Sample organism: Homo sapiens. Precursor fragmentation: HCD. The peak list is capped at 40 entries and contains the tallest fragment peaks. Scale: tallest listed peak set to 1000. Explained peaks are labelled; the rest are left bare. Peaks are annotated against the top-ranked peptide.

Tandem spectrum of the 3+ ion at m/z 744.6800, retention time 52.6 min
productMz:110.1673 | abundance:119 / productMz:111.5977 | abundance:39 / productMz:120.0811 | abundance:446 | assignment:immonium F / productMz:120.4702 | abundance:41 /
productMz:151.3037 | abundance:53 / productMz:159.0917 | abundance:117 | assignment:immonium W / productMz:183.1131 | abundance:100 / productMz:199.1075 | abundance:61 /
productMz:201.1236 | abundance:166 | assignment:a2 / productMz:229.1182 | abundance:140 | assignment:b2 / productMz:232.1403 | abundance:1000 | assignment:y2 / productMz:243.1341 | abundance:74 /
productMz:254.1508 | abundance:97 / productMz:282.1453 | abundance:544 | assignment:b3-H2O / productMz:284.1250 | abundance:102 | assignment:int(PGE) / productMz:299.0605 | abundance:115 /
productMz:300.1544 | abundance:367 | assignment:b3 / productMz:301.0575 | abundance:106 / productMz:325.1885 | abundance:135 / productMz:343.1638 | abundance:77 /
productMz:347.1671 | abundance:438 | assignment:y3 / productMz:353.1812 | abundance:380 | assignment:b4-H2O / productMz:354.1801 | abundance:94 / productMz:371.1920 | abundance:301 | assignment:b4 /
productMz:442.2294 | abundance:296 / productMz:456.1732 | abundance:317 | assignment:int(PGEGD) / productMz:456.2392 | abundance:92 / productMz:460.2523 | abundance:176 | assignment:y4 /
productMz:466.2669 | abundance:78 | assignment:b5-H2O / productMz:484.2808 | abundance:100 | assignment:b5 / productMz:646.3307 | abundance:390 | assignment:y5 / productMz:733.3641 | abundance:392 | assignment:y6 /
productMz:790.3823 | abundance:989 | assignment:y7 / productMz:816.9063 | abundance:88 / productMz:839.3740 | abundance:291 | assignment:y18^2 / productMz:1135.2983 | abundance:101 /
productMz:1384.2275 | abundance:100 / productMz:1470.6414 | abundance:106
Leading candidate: EVAAIAPGEGDGGGGGFGSWLDGR 0.90
Modified residues: none
Formula: C96H142N28O34
Theoretical neutral mass: 2231.0243 Da
Precursor mass error: -2.8 ppm
Bond coverage: 11 of 23
From protein: Coiled-coil domain-containing protein 43 (CCDC43, Q96MW1)
Residues: 6-29
Species: Homo sapiens
Neutral mass: 2231.018 Da
Order taken from the database: E1-V2, P7-F17, G23-R24